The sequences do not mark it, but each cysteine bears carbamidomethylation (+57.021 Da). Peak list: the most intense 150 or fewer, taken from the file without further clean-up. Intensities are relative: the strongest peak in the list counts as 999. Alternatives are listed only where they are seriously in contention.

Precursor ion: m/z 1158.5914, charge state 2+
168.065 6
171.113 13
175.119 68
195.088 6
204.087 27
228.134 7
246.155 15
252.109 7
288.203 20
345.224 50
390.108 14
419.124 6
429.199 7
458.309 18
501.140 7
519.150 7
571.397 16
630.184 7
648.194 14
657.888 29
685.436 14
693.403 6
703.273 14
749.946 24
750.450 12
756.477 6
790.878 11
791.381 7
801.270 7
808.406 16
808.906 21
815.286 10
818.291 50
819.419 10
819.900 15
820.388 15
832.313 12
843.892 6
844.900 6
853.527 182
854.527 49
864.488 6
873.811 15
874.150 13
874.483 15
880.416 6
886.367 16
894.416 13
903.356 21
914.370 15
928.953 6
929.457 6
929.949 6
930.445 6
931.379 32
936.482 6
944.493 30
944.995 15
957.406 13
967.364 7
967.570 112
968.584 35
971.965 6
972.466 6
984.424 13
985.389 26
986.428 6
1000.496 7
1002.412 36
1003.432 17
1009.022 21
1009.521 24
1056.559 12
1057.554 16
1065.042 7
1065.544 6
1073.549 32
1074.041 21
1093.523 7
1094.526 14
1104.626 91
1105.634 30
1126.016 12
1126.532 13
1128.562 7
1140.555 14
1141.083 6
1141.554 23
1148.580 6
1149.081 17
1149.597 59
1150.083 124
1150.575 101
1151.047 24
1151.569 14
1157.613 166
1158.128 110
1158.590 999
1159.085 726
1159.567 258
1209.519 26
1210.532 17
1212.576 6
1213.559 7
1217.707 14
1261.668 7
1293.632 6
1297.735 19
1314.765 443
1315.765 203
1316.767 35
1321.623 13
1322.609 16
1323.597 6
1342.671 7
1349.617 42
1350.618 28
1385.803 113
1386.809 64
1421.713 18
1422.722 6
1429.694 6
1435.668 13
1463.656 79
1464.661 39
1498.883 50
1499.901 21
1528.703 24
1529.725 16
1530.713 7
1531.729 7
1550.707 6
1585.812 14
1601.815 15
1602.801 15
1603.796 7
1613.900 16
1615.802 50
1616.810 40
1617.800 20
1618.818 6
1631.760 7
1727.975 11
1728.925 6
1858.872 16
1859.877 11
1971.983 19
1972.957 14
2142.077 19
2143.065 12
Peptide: AVEECNDLAPLHNPANLIGIR
Reliability: 99%
Modifications: only the fixed ones | Chemical formula: C99H162N30O32S | Calculated mass: 2315.1692 Da | Mass error: -0.4 ppm | Explained intensity: 74% | Cleavages seen: 19 of 20 | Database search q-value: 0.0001 | Neutral mass: 2315.168 Da
Ions assigned: 171.113 b2 | 175.119 y1 | 228.134 int(NL) | 252.109 int(HN) | 288.203 y2 | 345.224 y3 | 390.108 int(CND) | 419.124 int(EEC) | 429.199 b4 | 458.309 y4 | 519.150 int(ECND) | 571.397 y5 | 657.888 y12++ | 685.436 y6 | 693.403 y13++ | 703.273 b6 | 749.946 y14++ | 750.450 y14++ M+1 | 756.477 y7 | 801.270 b7-NH3 | 818.291 b7 | 853.527 y8 | 854.527 y8 M+1 | 864.488 y16++ | 914.370 b8-NH3 | 931.379 b8 | 944.493 y17++ | 944.995 y17++ M+1 | 967.570 y9 | 984.424 b9-H2O | 985.389 b9-NH3 | 1000.496 y18-NH3++ | 1002.412 b9 | 1009.022 y18++ | 1009.521 y18++ M+1 | 1073.549 y19++ | 1074.041 y19++ M+1 | 1104.626 y10 | 1105.634 y10 M+1 | 1149.597 p-H2O++ | 1150.083 p-NH3++ | 1150.575 p-NH3++ M+1 | 1158.590 p++ | 1159.085 p++ M+1 | 1217.707 y11 | 1297.735 y12-NH3 | 1314.765 y12 | 1315.765 y12 M+1 | 1316.767 y12 M+2 | 1321.623 a12 | 1349.617 b12 | 1350.618 b12 M+1 | 1385.803 y13 | 1386.809 y13 M+1 | 1435.668 a13 | 1463.656 b13 | 1464.661 b13 M+1 | 1498.883 y14 | 1613.900 y15 | 1631.760 b15 | 1727.975 y16 | 1858.872 b17 | 1859.877 b17 M+1 | 1971.983 b18 | 2142.077 b20 | 2143.065 b20 M+1

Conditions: The digesting enzyme was trypsin.